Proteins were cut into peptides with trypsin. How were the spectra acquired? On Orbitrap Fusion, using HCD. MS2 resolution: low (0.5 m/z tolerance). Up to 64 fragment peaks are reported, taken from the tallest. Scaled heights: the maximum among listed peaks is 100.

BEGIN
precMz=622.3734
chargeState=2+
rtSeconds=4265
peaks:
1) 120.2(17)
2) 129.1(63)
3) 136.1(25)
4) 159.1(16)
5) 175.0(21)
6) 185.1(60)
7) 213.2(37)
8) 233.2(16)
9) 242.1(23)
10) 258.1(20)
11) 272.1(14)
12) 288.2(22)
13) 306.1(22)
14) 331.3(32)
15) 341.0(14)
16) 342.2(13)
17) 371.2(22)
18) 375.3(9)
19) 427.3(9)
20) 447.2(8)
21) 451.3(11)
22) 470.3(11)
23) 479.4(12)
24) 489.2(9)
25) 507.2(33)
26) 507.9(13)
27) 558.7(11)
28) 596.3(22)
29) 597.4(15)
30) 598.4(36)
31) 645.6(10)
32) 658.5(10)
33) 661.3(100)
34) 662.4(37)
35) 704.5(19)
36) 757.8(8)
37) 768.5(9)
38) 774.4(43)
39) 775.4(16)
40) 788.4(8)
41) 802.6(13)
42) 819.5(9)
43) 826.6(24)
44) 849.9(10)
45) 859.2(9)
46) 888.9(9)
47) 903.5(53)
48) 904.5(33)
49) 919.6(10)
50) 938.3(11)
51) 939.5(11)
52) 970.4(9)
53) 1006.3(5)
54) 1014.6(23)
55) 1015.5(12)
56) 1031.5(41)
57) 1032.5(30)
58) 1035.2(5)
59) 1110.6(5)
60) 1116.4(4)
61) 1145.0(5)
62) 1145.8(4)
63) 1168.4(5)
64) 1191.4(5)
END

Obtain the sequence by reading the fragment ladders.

With m/z 622.3734 and charge 2+, the precursor has a neutral mass of 1242.732 Da.

y ions read from the C-terminal end; the starting point is water plus a proton (19.018):
y1 175.0: +156.0 = R
y2 288.2: +113.2 = L/I
y3 451.3: +163.1 = Y
y5 661.3: +210.0 = a gap that could be L/I + P
y6 774.4: +113.1 = L/I
y7 903.5: +129.1 = E
y8 1031.5: +128.0 = K/Q
Between the last y ion and the whole peptide (MH+): 212.2 = a gap that could be D + P, or L/I + V

We read the b series from the N-terminus, starting from a proton (1.007):
b2 213.2: +212.2 = a gap that could be D + P, or L/I + V
b4 470.3: +257.1 = a gap that could be A + W, or E + K/Q, or R + T

Sequence with mass gaps: [212.2 Da](K/Q)EL[210.0 Da]YLR. Leu and Ile weigh the same, so both are written L.

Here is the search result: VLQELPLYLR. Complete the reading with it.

VL weighs 212.152, for the gap of 212.2.
PL weighs 210.137, for the gap of 210.0.
The peptide's calculated mass is 1242.734 Da.

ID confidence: 99%
Ions assigned: y1 175.0, y2 288.2, y3 451.3, y5 661.3, y5++ 331.3, y6 774.4, y7 903.5, y8 1031.5, b2 213.2, b4 470.3, y8-NH3 1014.6, a2 185.1, imm Y 136.1, y5 iso1 662.4, y7 iso1 904.5, y8-NH3 iso1 1015.5, y8 iso1 1032.5